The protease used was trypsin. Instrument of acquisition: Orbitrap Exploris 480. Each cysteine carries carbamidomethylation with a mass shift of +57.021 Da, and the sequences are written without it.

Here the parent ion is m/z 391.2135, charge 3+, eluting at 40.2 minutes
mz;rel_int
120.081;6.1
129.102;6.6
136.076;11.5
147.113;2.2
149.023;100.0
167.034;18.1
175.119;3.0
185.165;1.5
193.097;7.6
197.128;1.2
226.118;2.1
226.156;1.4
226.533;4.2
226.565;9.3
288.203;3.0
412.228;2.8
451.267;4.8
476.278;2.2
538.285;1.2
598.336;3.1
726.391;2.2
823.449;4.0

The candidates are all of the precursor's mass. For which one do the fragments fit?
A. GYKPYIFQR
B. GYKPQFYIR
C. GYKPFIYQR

The peptide is GYKPQFYIR (B). Count of matched b and y ions: 5 for A, 8 for B and 5 for C.

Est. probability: 0.99
Fragment annotation: 136.076: immonium Y, 193.097: a2, 120.081: immonium F, 451.267: y3, 823.449: y6, 598.336: y4, 175.119: y1, 288.203: y2, 412.228: y6(2+), 476.278: y7(2+), 726.391: y5